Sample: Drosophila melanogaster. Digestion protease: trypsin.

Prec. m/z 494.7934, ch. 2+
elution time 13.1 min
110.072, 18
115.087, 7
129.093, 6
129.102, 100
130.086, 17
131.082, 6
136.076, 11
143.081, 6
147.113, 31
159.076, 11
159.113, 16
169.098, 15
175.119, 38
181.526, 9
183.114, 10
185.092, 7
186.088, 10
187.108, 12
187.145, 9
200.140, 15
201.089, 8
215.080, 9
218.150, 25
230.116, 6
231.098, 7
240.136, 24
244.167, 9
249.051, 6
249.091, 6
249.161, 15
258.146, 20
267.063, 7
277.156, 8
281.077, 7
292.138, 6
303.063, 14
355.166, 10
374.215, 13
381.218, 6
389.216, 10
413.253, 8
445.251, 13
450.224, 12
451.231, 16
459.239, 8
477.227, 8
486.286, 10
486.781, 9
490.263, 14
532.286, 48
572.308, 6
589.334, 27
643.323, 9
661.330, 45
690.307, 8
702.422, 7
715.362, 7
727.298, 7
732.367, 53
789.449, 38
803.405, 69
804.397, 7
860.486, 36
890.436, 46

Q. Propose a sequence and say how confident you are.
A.
1) KASIVTNQK	99%

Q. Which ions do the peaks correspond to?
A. 129.102 (y1-H2O), 789.449 (y7), 860.486 (y8), 147.113 (y1), 589.334 (y5), 258.146 (y2-NH3), 130.086 (y1-NH3), 200.140 (b2), 490.263 (y4), 183.114 (b2-NH3), 486.286 (p-NH3^2), 389.216 (y3), 702.422 (y6), 572.308 (y5-NH3)

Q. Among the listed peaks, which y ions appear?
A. y1, y3, y4, y5, y6, y7 and y8.

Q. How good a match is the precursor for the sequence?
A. We calculate m/z 494.7929, so the error is +1.0 ppm.